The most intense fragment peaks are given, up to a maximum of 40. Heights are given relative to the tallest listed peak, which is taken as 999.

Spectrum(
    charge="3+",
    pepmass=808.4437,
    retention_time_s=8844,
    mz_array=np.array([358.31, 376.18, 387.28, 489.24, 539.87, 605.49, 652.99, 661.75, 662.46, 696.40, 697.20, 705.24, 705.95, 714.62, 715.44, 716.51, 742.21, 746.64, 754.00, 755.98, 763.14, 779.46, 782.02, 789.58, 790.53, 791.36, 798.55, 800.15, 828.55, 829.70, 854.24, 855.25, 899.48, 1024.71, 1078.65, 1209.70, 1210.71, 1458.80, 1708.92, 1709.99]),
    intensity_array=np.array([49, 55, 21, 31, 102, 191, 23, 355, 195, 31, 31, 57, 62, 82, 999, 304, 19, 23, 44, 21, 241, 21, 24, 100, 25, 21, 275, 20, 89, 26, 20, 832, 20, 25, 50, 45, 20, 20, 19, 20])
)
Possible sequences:
#1 (tmt)-VSSFEEK(ac)MISDAIPELK(tmt) [0.99]
Modified residues: a TMT 6/10/11-plex tag on the N-terminus, acetylation on K7 and a TMT 6/10/11-plex tag on K17
Elemental formula: C103[13C]8H181N21[15N]2O34S
Precursor mass error: +0.9 ppm
Share of listed intensity explained: 86%
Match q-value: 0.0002
From protein: Malate dehydrogenase, mitochondrial (MDH2, P40926)
Residues: 308-324
Precursor neutral mass: 2422.309 Da
Order taken from the database: V1-E5, E6-K7, P14-E15
Fragment ions: 376.18 y1 +K(tmt), 489.24 y2 +L, 715.44 y4 +PE, 828.55 y5 +I, 899.48 y6 +A, 779.46 b5, 1078.65 b7 +EK(ac), 539.87 b7^2+, 1209.70 b8 +M, 605.49 b8^2+, 661.75 b9^2+ +I, 705.24 b10^2+ +S, 763.14 b11^2+ +D, 798.55 b12^2+ +A, 1708.92 b13 +I, 855.25 b13^2+, 1024.71 b16^2+ +PEL, 652.99 b9-18^2+, 696.40 b10-18^2+, 754.00 b11-18^2+, 789.58 b12-18^2+, 716.51 y4 isotope, 829.70 y5 isotope, 1210.71 b8 isotope, 1709.99 b13 isotope

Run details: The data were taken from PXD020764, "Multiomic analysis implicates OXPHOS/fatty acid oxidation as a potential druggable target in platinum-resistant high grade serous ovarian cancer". Origin (species): Homo sapiens. Sample conditions: material: cells; health: high grade serous ovarian cancer; extract: acetyl-lysine peptide enrichment (acetylome); multiplexed conditions: cell line pairs (platinum-sensitive and resistant), carboplatin 8 h, 24 h or vehicle, plus bridge channel. Protease for the digest: trypsin. MS2 spectra: CID, acquired on Orbitrap Fusion. Expect fragment mass errors of up to 0.5 m/z.